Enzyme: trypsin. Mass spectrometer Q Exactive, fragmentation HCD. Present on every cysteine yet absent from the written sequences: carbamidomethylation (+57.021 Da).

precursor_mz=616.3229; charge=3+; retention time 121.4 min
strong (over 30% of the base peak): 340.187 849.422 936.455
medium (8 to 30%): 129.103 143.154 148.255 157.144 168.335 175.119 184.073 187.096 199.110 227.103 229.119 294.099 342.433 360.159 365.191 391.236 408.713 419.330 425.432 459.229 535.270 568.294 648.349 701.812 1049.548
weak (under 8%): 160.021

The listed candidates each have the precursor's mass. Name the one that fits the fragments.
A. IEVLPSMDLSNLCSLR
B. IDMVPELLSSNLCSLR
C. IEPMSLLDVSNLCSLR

B, peptide IDMVPELLSSNLCSLR.

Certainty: 99%
What each peak is:
175.119  y1
199.110  internal-PE-CO
227.103  internal-PE
229.119  b2
340.187  internal-PEL
360.159  b3
459.229  b4
535.270  y4
648.349  y5
849.422  y7
936.455  y8
1049.548  y9